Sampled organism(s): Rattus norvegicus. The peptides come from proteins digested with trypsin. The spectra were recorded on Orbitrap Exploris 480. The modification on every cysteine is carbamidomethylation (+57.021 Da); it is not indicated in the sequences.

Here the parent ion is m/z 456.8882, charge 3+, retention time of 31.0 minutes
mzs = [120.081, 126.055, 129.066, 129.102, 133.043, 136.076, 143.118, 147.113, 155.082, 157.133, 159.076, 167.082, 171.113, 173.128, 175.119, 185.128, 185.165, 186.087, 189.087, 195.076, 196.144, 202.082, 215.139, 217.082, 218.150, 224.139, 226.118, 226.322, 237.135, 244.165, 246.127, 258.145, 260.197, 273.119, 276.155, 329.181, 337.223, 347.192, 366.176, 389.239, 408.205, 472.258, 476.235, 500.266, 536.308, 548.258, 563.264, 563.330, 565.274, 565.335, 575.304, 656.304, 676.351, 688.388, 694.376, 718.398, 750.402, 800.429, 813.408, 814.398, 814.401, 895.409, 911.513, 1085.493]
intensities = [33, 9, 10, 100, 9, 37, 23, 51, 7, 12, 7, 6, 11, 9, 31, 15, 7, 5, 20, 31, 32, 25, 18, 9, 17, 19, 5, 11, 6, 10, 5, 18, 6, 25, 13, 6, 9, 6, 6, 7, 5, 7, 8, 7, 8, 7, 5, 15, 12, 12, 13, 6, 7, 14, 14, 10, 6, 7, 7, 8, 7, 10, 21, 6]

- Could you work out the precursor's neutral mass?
  Taking the proton mass 1.00728 off the m/z and then multiplying by 3 gives 1367.643 Da.

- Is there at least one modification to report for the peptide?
  No, there is none to report.

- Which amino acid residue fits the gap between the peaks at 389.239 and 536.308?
  The spacing of 147.069 matches phenylalanine (F), whose residue mass is 147.068.

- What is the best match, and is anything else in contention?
  SENCKDVFIEK 0.99

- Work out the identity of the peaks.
  147.113 = y1; 276.155 = y2; 389.239 = y3; 536.308 = y4; 750.402 = y6; 217.082 = b2; 129.102 = y1-H2O; 258.145 = y2-H2O; 189.087 = a2; 120.081 = imm F; 133.043 = imm C(cam)